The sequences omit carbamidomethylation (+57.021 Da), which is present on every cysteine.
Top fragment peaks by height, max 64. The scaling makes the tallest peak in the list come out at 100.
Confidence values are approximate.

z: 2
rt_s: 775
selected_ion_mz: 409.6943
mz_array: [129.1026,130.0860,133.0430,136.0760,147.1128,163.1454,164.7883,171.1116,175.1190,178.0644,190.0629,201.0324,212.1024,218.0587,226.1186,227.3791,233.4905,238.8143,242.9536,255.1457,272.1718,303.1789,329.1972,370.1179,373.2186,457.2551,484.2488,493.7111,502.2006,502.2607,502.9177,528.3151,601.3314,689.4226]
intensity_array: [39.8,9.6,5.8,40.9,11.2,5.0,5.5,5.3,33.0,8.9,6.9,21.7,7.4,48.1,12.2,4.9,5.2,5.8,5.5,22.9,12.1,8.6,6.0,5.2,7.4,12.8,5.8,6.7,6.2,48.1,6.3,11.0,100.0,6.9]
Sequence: GCVETPR
Reliability: 99%
Mods: only the fixed ones | Molecular formula: C32H55N11O12S | Calculated mass: 817.3752 Da | Explained intensity: 53% | Bond coverage: 5 of 6 | Protein's organism: Dictyostelium discoideum
Ion assignments: 601.3314 [y5]; 218.0587 [b2]; 502.2607 [y4]; 175.1190 [y1]; 255.1457 [y2-NH3]; 272.1718 [y2]; 373.2186 [y3]; 190.0629 [a2]; 133.0430 [immonium C(cam)]; 484.2488 [y4-H2O]

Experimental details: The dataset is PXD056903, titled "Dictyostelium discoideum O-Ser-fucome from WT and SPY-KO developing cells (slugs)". organism=Dictyostelium discoideum. The sample: strain: AX3; genotype: wild type; treatment: immunoprecipitation with anti-O-Ser-fucose antibody; extract: anti-FOS immunoprecipitate. Peptides were produced with trypsin as the protease. Setup: Q Exactive Plus, HCD.